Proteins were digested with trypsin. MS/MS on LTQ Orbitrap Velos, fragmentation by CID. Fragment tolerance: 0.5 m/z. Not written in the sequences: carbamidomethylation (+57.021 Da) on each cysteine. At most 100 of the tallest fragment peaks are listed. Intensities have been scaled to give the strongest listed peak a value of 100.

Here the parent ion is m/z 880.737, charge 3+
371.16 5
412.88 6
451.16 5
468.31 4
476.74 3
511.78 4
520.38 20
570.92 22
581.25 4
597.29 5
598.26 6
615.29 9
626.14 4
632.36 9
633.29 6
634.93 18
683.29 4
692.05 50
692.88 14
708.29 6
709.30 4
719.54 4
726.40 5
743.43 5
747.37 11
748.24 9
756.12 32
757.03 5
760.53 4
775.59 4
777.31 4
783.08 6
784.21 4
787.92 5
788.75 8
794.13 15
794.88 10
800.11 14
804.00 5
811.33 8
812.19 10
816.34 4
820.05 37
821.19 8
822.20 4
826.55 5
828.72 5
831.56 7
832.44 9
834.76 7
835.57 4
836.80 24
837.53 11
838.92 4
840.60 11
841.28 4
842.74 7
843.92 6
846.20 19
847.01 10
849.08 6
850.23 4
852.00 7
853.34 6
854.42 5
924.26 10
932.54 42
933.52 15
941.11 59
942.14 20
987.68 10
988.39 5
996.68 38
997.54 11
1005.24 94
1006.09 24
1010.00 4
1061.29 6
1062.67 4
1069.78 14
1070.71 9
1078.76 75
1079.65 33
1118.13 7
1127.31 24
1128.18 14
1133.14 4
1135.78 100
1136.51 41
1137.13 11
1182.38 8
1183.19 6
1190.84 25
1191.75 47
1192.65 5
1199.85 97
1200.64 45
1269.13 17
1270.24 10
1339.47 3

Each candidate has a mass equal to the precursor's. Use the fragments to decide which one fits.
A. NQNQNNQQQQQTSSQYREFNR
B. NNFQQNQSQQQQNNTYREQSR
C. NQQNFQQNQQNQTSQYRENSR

C: NQQNFQQNQQNQTSQYRENSR.

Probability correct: 0.99
Annotated peaks:
y8++ 520.38
y9++ 570.92
y10++ 634.93
y11++ 692.05
y12++ 756.12
y13++ 820.05
y15++ 941.11
y16++ 1005.24
y17++ 1078.76
y18++ 1135.78
y19++ 1199.85
y19+++ 800.11
b3 371.16
b5 632.36
b6 760.53
b18++ 1133.14
b5-NH3 615.29